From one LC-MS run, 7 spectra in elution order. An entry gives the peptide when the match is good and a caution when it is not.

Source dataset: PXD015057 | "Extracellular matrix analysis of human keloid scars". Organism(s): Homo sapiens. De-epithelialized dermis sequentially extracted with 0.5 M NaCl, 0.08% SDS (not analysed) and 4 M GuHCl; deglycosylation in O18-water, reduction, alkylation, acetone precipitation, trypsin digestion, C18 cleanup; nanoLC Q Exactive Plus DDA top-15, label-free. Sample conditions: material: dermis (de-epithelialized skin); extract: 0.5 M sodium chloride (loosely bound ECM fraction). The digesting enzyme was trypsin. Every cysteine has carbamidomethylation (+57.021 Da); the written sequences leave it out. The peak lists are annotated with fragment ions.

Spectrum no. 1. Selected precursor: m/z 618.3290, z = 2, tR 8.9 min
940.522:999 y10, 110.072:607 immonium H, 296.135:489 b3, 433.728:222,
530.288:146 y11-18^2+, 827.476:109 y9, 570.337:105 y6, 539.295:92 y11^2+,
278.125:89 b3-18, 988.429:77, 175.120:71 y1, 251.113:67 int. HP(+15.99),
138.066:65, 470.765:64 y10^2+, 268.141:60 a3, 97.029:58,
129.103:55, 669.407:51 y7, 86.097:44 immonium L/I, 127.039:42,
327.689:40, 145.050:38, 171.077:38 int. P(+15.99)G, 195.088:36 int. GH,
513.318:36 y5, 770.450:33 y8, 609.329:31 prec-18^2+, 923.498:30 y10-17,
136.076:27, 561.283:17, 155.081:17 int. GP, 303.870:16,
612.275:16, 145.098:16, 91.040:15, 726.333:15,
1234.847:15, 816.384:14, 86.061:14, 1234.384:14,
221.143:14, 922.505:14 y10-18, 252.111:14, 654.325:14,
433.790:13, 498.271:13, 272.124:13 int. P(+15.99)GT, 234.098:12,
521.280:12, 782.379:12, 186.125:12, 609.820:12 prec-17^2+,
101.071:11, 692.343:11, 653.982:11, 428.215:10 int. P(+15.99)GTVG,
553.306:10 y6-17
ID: TGHP(+15.99)GTVGPAGIR (90%)
PTMs: oxidation on P4
Species: Homo sapiens

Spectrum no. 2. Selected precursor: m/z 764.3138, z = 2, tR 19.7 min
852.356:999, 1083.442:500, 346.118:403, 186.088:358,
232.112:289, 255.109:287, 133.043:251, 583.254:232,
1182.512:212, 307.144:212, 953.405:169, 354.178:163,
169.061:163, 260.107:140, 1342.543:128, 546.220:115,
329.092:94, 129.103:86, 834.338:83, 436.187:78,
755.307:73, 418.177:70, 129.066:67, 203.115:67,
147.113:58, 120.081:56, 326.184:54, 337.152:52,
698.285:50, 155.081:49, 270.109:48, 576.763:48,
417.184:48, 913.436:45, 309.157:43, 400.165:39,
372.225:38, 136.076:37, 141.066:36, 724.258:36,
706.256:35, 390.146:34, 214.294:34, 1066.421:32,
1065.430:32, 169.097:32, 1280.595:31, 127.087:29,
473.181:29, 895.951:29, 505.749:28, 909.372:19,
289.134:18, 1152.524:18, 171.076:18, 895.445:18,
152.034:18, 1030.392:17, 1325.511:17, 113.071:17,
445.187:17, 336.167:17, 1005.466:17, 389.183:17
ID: no reliable match

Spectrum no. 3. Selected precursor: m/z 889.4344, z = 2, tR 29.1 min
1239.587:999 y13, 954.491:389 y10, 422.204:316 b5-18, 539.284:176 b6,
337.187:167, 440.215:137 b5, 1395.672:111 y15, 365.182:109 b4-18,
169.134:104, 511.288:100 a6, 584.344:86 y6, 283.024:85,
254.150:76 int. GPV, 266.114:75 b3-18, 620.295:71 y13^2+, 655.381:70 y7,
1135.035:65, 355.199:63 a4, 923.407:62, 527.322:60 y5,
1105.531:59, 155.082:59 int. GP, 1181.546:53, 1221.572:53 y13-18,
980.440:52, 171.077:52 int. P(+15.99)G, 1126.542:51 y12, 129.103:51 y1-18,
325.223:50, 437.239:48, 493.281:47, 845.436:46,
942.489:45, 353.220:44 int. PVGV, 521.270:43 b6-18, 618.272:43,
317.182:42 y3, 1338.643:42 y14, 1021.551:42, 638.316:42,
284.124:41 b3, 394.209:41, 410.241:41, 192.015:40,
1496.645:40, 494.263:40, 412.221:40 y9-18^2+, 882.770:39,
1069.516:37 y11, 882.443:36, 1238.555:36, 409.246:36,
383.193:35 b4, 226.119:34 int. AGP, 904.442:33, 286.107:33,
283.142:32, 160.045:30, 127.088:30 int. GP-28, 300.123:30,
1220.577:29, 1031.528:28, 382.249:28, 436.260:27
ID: EGPVGVP(+15.99)GDP(+15.99)GEAGPIGP(+15.99)K (70%)

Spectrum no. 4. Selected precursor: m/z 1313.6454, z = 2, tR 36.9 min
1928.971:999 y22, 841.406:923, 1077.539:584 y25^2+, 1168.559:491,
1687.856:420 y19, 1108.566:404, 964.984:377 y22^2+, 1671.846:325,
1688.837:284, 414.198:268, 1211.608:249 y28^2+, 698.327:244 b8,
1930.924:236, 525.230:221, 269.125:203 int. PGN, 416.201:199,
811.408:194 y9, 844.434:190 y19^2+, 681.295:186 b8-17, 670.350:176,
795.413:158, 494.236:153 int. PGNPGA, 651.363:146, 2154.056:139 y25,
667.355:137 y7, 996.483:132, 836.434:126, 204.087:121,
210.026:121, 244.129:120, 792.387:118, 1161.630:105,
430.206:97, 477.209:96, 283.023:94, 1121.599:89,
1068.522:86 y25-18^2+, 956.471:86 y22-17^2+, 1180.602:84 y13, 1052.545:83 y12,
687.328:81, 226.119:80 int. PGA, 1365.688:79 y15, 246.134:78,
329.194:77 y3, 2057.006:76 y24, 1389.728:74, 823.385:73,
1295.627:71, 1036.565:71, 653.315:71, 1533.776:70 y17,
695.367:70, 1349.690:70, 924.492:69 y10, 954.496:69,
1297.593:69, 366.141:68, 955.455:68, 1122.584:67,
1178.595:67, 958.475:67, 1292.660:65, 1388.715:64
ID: GFPGNPGAPGSPGPAGQQGAIGSP(+15.99)GPAGPR (35%)

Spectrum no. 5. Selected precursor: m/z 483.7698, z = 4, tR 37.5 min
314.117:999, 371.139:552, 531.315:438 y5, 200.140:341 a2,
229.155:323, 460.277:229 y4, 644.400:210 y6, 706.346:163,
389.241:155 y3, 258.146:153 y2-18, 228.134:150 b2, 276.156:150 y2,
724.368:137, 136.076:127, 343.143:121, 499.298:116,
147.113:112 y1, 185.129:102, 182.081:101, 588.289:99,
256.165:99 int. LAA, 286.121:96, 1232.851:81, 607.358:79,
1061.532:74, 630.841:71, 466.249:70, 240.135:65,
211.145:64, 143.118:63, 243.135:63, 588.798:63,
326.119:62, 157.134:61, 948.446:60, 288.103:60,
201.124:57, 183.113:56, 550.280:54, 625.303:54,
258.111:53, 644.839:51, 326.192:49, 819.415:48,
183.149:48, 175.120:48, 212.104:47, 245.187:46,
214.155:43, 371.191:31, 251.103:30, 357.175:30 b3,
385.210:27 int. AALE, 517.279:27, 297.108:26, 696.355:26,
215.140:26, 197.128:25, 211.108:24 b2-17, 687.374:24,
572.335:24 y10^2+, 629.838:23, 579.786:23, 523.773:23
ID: NLEKNSTKQ(+0.98)EILAALEK selected as M+2 (65%); else NLEKN(+0.98)STKQEILAALEK selected as M+2 (25%)
Species: Homo sapiens

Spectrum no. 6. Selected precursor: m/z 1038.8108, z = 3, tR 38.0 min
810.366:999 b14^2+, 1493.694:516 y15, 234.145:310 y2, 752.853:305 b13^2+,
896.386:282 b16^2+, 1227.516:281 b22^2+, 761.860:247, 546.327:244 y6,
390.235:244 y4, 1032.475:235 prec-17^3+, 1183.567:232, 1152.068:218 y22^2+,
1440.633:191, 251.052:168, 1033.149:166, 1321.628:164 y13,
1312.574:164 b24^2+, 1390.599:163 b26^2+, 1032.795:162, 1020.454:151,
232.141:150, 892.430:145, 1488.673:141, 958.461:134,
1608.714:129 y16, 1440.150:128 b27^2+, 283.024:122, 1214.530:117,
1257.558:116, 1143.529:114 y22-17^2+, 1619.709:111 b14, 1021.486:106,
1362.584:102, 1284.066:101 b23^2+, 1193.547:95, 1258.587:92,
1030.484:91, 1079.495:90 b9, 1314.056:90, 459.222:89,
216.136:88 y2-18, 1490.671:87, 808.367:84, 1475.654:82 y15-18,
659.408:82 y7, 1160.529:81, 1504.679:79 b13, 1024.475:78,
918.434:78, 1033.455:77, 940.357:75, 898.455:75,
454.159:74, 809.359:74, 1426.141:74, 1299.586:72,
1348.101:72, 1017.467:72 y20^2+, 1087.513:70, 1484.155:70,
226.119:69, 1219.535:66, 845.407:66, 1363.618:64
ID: SGNCYLDIRPRGDN(+0.98)GDTACSNEIGVGVSK selected as M+2 (90%)
PTMs: deamidation on N14
Species: Homo sapiens

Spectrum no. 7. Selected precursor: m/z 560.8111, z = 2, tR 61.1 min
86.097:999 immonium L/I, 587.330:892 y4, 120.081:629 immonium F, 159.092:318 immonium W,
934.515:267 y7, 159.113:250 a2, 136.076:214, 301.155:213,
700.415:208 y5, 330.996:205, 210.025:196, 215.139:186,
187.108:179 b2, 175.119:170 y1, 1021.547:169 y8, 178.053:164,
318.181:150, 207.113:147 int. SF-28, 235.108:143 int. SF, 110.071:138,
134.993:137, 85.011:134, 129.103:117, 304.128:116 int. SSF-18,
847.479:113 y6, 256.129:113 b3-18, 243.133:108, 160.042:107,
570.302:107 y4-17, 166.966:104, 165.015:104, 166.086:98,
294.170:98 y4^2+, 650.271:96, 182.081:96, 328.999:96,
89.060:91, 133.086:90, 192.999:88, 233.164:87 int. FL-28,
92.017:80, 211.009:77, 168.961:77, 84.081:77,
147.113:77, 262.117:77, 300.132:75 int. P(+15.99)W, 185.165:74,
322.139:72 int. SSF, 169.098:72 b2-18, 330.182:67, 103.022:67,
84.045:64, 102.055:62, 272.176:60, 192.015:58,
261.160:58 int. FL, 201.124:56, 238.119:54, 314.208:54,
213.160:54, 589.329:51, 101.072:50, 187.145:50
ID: VSSFLP(+15.99)WIR (40%); else VSSFLPW(+15.99)IR (35%)
Too few site-determining ions to place the modification firmly.